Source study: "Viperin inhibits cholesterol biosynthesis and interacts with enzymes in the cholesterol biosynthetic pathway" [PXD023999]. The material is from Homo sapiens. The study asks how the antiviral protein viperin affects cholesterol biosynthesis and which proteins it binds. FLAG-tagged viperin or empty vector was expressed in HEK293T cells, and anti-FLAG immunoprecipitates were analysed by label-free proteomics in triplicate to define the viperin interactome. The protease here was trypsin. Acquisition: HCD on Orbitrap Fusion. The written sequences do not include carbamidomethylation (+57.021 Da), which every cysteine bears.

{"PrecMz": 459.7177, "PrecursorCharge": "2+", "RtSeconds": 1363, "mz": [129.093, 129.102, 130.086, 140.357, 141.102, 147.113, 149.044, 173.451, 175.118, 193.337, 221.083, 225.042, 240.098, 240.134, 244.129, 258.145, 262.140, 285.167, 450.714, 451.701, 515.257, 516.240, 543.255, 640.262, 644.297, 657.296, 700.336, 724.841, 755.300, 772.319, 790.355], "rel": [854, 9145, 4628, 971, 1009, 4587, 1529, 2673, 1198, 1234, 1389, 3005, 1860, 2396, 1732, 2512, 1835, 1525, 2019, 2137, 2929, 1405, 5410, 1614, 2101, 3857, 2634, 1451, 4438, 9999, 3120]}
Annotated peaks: 147.113: y1; 262.140: y2; 285.167: b2; 543.255: b4; 657.296: b5; 772.319: b6; 129.102: y1-H2O; 130.086: y1-NH3; 244.129: y2-H2O; 755.300: b6-NH3; 515.257: a4; 450.714: precursor-H2O^2+
Putative peptide: RQEENDK
Est. probability: 0.90
PTMs: none
Theoretical neutral mass: 917.4203 Da
Precursor mass error: +0.6 ppm
Matched intensity: 60%
Bonds covered: 4 of 6
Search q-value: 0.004
From protein: Spectrin alpha chain, non-erythrocytic 1 (SPTAN1, Q13813)
Organism: Homo sapiens
Observed mass: 917.421 Da
Residues the ladder does not order: R1-Q2